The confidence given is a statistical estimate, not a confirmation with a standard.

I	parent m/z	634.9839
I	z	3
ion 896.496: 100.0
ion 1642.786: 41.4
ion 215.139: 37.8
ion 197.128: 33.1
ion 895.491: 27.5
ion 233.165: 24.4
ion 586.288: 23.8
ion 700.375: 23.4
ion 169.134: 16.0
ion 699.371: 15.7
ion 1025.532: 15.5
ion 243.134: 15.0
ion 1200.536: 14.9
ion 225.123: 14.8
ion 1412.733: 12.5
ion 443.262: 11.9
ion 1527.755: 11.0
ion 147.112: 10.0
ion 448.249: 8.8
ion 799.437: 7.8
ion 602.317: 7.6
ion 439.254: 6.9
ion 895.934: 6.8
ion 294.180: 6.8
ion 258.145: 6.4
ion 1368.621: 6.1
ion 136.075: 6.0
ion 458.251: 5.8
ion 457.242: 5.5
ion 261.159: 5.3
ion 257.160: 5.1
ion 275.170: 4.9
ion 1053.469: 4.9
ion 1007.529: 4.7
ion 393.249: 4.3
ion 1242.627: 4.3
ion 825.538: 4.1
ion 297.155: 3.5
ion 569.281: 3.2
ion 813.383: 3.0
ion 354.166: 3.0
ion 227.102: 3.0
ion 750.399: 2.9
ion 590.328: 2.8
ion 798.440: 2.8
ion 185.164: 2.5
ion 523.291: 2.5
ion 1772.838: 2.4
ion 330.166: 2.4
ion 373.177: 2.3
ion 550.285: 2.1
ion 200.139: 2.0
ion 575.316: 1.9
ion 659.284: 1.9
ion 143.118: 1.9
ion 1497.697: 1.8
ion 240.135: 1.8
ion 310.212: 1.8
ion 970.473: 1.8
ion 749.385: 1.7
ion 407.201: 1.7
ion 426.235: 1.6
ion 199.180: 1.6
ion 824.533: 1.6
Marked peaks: 136.08 Imm-Y | 147.11 y(1) | 233.17 a(2) | 257.16 y(2)-H2O | 258.15 y(2)-NH3 | 261.16 b(2) | 275.17 y(2) | 297.16 internal-PAQ | 426.24 y(4)-NH3 | 443.26 y(4) | 590.33 y(5) | 813.38 y(14)-NH3^2 | 1242.63 y(10) | 1412.73 y(12) | 1527.76 y(13) | 1642.79 y(14) | 1772.84 y(15)-NH3
Sequences that fit:
* LFDDGLGFRYEFPAQK: confident
Modifications: none
Chemical formula: C90H127N21O25
Calculated monoisotopic mass: 1901.9312 Da
Precursor mass error: -0.7 ppm
Share of listed intensity explained: 25%
Bond coverage: 8 of 15
From protein: Alpha-glucosidase (BKM63_07975, A0A1J7BVU8)
Protein positions: 124-139
Precursor neutral mass: 1901.930 Da
Order not shown by the fragments: L1-F2, G5-L6, G7-E11, P13-A14

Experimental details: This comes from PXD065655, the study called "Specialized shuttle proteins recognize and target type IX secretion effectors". Species: Flavobacterium johnsoniae. Recorded for this sample: strain: CJ1827 (streptomycin-resistant derivative of ATCC 17061); material: cell lysate; medium: Casitone Yeast Extract (CYE); extract: anti-GFP co-immunoprecipitation after DSSO cross-linking. Digestion protease: trypsin. Note that the instrument was Q Exactive Plus. Note that fragments of known charge are reported as if singly charged.